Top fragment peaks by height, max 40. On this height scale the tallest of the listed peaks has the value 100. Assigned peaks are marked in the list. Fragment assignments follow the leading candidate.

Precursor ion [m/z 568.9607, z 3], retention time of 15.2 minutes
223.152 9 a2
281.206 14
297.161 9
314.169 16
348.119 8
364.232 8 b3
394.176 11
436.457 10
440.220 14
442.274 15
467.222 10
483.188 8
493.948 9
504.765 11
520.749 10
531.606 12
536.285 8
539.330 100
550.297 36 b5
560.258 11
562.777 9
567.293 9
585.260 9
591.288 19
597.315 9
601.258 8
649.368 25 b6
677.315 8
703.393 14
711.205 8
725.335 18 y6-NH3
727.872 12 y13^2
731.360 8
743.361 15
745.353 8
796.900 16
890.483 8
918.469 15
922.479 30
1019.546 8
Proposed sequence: LHIDAVNTVWSHANK (confidence 90%)
Modifications: none
Molecular formula: C76H117N23O22
Monoisotopic mass: 1703.8744 Da
Mass error: -8.3 ppm
Intensity explained: 18%
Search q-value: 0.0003
Species: Saccharomyces cerevisiae
Measured neutral mass: 1703.860 Da
Stretches of unproven order: L1-H2, D4-A5, N7-K15

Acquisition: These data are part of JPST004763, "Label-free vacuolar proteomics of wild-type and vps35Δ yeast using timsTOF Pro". Sample from Saccharomyces cerevisiae. Recorded for this sample: strain: BY4741; material: isolated vacuoles; genotype: vps35 deletion; time: stationary phase. The proteins were cleaved with trypsin. The peptides were measured on timsTOF Pro.